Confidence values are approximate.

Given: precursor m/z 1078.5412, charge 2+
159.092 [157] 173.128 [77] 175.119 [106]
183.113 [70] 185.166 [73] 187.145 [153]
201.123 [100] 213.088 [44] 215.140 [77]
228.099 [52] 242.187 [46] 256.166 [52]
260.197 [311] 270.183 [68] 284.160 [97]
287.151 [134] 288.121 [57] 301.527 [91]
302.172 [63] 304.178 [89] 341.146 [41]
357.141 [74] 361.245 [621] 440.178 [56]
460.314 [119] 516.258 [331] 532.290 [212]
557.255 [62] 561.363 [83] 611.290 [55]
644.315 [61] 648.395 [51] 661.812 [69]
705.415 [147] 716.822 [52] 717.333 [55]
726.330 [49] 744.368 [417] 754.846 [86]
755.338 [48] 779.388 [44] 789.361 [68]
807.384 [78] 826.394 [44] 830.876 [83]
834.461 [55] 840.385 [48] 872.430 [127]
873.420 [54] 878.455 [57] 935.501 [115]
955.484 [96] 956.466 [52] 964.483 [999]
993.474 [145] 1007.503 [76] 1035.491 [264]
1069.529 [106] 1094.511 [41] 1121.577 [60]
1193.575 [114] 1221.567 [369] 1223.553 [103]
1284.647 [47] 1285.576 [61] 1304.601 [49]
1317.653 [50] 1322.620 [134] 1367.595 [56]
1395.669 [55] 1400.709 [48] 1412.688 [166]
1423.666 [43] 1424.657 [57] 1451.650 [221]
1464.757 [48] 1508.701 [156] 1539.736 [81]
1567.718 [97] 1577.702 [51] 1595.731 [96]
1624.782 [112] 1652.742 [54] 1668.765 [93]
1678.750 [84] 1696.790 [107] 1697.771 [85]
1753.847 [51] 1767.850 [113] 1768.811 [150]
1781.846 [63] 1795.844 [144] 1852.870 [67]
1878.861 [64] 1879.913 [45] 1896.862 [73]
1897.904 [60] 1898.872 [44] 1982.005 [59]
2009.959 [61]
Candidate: LDFRPDQYWTEGSTVTLK
Assignment confidence: 99%
PTMs: none | Share of listed intensity explained: 72% | Backbone bonds with an ion: 14 of 17 | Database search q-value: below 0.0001 | Neutral mass: 2155.068 Da
Peak assignments: 260.197 y2, 361.245 y3, 460.314 y4, 561.363 y5, 648.395 y6, 705.415 y7, 834.461 y8, 935.501 y9, 1121.577 y10, 1284.647 y11, 1412.688 y12, 1624.782 y14, 964.483 y16++, 532.290 b4, 744.368 b6, 872.430 b7, 1035.491 b8, 1221.567 b9, 611.290 b9++, 1322.620 b10, 661.812 b10++, 1451.650 b11, 726.330 b11++, 1508.701 b12, 754.846 b12++, 1595.731 b13, 1696.790 b14, 1795.844 b15, 1896.862 b16, 2009.959 b17, 242.187 y2-H2O, 1395.669 y12-NH3, 955.484 y16-H2O++, 1304.601 b10-H2O, 717.333 b11-H2O++, 1577.702 b13-H2O, 789.361 b13-H2O++, 1678.750 b14-H2O, 840.385 b14-NH3++, 1878.861 b16-H2O, 201.123 a2, 1193.575 a9, 1423.666 a11, 1567.718 a13, 1668.765 a14, 1069.529 parent-H2O++, 187.145 int(TL-CO), 213.088 int(PD), 215.140 int(TL), 284.160 int(TVT-H2O), 288.121 int(TEG), 302.172 int(TVT), 304.178 int(FR), 341.146 int(PDQ), 516.258 int(DFRP), 159.092 imm(W)

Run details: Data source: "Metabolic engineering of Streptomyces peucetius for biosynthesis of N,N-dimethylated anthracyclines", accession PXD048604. The sample comes from Streptomyces peucetius subsp. caesius. The protein sample was treated with trypsin for digestion. Fragmentation by HCD; spectra measured on Q Exactive HF.